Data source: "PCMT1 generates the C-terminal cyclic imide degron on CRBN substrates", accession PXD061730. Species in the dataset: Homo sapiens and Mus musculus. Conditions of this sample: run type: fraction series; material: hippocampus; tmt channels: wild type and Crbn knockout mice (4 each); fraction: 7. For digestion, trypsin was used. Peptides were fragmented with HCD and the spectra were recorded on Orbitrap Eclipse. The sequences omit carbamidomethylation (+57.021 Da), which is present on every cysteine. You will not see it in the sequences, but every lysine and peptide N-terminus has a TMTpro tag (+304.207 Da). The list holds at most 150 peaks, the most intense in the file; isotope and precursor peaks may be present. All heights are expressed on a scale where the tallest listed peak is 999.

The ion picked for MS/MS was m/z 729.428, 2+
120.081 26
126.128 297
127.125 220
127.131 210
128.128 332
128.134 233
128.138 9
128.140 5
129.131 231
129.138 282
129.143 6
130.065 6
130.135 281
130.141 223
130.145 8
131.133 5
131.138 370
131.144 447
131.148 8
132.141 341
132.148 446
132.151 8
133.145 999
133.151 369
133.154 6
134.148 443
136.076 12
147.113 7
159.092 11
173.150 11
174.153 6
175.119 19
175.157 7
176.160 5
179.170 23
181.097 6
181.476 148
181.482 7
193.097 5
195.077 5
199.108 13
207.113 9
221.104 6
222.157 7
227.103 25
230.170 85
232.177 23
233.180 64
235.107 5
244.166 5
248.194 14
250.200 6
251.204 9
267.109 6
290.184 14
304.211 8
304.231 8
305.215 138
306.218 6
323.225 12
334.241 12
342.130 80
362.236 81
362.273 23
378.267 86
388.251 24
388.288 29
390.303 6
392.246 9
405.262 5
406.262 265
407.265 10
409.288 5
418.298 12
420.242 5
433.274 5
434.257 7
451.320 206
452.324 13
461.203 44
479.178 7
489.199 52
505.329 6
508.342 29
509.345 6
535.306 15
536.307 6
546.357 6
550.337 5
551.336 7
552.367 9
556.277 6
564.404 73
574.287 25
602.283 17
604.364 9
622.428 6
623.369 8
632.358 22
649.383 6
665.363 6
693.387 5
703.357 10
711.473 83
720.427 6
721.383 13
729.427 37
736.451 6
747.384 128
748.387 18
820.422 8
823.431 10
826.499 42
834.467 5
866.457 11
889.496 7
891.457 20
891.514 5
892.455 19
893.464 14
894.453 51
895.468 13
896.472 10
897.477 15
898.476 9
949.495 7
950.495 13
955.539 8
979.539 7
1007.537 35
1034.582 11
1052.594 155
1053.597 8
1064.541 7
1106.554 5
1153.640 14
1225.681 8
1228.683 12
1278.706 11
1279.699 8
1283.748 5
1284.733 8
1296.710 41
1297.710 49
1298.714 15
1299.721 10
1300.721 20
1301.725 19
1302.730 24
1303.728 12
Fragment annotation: 120.08 (imm F) | 126.13 (tag reporter) | 127.13 (tag reporter) | 127.13 (tag reporter) | 128.13 (tag reporter) | 128.13 (tag reporter) | 128.14 (tag reporter) | 128.14 (tag reporter) | 129.13 (tag reporter) | 129.14 (tag reporter) | 129.14 (tag reporter) | 130.14 (tag reporter) | 130.14 (tag reporter) | 130.15 (tag reporter) | 131.13 (tag reporter) | 131.14 (tag reporter) | 131.14 (tag reporter) | 131.15 (tag reporter) | 132.14 (tag reporter) | 132.15 (tag reporter) | 132.15 (tag reporter) | 133.15 (tag reporter) | 133.15 (tag reporter) | 133.15 (tag reporter) | 134.15 (tag reporter) | 199.11 (internal-PE-CO) | 227.10 (internal-PE) | 305.22 (intact tag) | 306.22 (intact tag iso1) | 342.13 (internal-PED) | 378.27 (a1) | 406.26 (b1) | 407.27 (b1 iso1) | 451.32 (y1) | 452.32 (y1 iso1) | 489.20 (internal-PEDF) | 564.40 (y2) | 602.28 (internal-PEDFL) | 604.36 (a3) | 632.36 (b3) | 711.47 (y3) | 720.43 (precursor-H2O++) | 729.43 (precursor++) | 747.38 (b4) | 748.39 (b4 iso1) | 826.50 (y4) | 866.46 (a5) | 894.45 (b5) | 955.54 (y5) | 979.54 (a6) | 1007.54 (b6) | 1034.58 (y6-H2O) | 1052.59 (y6) | 1053.60 (y6 iso1)
First choice: TPEDFLK (confidence 99%)
Elemental formula: C55[13C]14H110N10[15N]4O19
Matched intensity: 84%
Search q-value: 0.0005